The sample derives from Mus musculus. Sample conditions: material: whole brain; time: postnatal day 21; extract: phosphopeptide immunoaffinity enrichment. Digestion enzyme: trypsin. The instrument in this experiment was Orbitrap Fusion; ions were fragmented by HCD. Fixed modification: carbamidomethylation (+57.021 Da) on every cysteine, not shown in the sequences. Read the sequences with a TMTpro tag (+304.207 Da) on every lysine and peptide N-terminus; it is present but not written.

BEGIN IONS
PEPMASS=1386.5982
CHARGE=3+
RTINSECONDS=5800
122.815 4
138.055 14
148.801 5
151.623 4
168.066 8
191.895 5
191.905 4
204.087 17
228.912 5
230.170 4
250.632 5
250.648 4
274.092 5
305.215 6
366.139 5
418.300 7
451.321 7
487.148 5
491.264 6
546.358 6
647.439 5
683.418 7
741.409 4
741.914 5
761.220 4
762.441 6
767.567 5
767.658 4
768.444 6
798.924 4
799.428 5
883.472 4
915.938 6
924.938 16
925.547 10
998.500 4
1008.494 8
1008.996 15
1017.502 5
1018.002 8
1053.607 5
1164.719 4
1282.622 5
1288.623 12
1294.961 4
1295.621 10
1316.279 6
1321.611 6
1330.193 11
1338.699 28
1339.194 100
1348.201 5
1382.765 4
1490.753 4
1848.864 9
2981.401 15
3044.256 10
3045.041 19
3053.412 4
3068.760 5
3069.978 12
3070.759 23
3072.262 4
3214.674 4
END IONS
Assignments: y1 +K (451.32); y3 +PV (647.44); y7 (1164.72); y10²⁺ +EGM (741.41); y11²⁺ +D (798.92); b4 (762.44); b10 (1490.75); b13 +QDD (1848.86); b13²⁺ (924.94); b13-H2O²⁺ (915.94); tag ion (305.22); y10²⁺ 13C (741.91); y11²⁺ 13C (799.43)
Peptide candidates:
1. SVRDEVFHTDQDDPS(+79.97)S(+79.97)S(+79.97)DDEGMPYTRPVK (0.85)
Precursor mass error: +1.6 ppm; Explained intensity: 14%; Bond coverage: 8 of 28; Source protein: WD repeat-containing protein 44 (Wdr44, Q6NVE8); Protein positions: 458-486; Organism: Mus musculus; Residues the ladder does not order: S1-D4, E5-D10, Q11-D13, P14-D18, E20-M22, P23-R26, P27-V28